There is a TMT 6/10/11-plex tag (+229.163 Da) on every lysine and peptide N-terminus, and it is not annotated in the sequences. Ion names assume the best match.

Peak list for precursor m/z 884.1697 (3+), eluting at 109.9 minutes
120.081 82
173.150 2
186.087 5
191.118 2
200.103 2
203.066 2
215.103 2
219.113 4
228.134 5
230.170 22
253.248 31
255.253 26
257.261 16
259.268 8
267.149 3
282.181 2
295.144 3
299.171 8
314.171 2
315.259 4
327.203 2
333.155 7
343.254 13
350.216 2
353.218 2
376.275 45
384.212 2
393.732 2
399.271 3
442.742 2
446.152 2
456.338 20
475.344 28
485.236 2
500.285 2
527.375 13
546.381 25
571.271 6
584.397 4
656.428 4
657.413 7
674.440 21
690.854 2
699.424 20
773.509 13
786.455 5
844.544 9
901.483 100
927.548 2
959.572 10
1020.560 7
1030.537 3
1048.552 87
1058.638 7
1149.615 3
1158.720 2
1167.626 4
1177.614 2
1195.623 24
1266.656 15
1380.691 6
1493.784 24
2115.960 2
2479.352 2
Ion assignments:
| m/z | ion |
|---|---|
| 120.081 | F immonium |
| 186.087 | int AN |
| 191.118 | int FA-28 |
| 200.103 | int QA |
| 203.066 | int DS |
| 215.103 | int VD |
| 219.113 | int FA |
| 228.134 | int NL |
| 230.170 | cleaved tag |
| 267.149 | int FF-28 |
| 295.144 | int FF |
| 299.171 | int ANL |
| 314.171 | int VVD |
| 315.259 | a1 |
| 327.203 | int NLV |
| 333.155 | int FAN |
| 343.254 | b1 |
| 376.275 | y1 |
| 456.338 | b2 |
| 475.344 | y2 |
| 527.375 | b3 |
| 546.381 | y3 |
| 584.397 | b4 |
| 656.428 | y4-18 |
| 657.413 | y4-17 |
| 674.440 | y4 |
| 699.424 | b5 |
| 773.509 | y5 |
| 786.455 | b6 |
| 844.544 | y6 |
| 901.483 | b7 |
| 959.572 | y7 |
| 1020.560 | a8 |
| 1030.537 | b8-18 |
| 1048.552 | b8 |
| 1058.638 | y8 |
| 1167.626 | a9 |
| 1177.614 | b9-18 |
| 1195.623 | b9 |
| 1266.656 | b10 |
| 1380.691 | b11 |
| 1493.784 | b12 |
Call: LIAGDSDFFANLVVDAVQAVK
Confidence: 0.99
Alternatives: none found
Share of listed intensity explained: 85% | Precursor neutral mass: 2649.487 Da | Order not fixed by the main ion series: none

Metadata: The sample was sourced from Lathyrus oleraceus subsp. oleraceus. Sample details: material: seed protein isolate. Peptides were generated by digestion with trypsin. Analysis was carried out on Q Exactive.